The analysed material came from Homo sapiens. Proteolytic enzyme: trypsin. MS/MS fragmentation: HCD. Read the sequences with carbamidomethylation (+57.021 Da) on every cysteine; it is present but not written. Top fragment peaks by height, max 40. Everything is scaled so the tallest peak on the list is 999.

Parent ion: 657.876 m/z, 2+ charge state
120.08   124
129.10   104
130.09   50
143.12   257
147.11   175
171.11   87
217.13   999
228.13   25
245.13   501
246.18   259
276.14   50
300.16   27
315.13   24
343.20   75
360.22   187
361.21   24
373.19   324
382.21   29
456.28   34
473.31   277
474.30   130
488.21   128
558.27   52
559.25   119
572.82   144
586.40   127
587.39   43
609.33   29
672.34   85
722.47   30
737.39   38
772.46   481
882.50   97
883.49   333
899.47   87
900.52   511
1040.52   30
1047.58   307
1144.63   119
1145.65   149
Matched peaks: 147.11 (y1), 246.18 (y2), 360.22 (y3), 473.31 (y4), 586.40 (y5), 772.46 (y7), 900.52 (y8), 1047.58 (y9), 1144.63 (y10), 572.82 (y10²⁺), 171.11 (b2), 129.10 (y1-H2O), 130.09 (y1-NH3), 343.20 (y3-NH3), 456.28 (y4-NH3), 883.49 (y8-NH3), 143.12 (a2), 217.13 (internal PF-CO), 228.13 (internal LN), 245.13 (internal PF), 276.14 (internal FQ), 300.16 (internal N(+0.98)AI), 315.13 (internal QN(+0.98)A), 373.19 (internal PFQ), 488.21 (internal PFQN(+0.98)), 559.25 (internal PFQN(+0.98)A), 672.34 (internal PFQN(+0.98)AI), 120.08 (imm. F), 1145.65 (y10 iso1)
Best hit: AVPFQN(+0.98)AILNVK
Conf.: 0.98
Alternative assignments: nothing close
Modifications: deamidation on N6
Formula: C61H99N15O17
Theoretical neutral mass: 1313.7343 Da
Share of listed intensity explained: 91%
Observed mass: 1313.737 Da
Stretches of unproven order: A1-V2, N6-A7